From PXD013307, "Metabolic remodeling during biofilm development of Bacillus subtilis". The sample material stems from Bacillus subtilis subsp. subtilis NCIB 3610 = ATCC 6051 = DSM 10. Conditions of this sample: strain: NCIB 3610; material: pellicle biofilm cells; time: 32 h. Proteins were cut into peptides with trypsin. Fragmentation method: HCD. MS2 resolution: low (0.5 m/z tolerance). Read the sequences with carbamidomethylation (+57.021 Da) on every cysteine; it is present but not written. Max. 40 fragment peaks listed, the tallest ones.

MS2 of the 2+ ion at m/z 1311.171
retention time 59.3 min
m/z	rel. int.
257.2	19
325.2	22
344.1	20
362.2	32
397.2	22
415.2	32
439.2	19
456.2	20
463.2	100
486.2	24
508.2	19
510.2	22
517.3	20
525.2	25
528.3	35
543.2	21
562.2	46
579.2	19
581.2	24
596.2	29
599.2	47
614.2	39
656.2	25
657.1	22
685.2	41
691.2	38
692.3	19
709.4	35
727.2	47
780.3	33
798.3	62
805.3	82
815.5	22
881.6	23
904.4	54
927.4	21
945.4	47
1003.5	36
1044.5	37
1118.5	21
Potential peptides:
1. IASAGQAGAAFVSFPQDVVNEVTNTK (confidence 0.99)
Modifications: none
Chemical formula: C115H181N31O39
Monoisotopic mass: 2620.3133 Da
From protein: Acetolactate synthase (alsS, Q04789)
Residues: 157-182
Precursor neutral mass: 2620.327 Da
Peaks accounted for: 325.2 is b(4)-H2O, 344.1 is y(3)-H2O, 362.2 is y(3), 463.2 is y(4), 510.2 is b(6)-H2O, 528.3 is b(6), 562.2 is y(5), 581.2 is b(7)-H2O, 599.2 is b(7), 656.2 is b(8), 691.2 is y(6), 692.3 is y(6) 13C, 709.4 is b(9)-H2O, 727.2 is b(9), 780.3 is b(10)-H2O, 798.3 is b(10), 805.3 is y(7), 904.4 is y(8), 927.4 is b(11)-H2O, 945.4 is b(11), 1003.5 is y(9), 1044.5 is b(12), 1118.5 is y(10)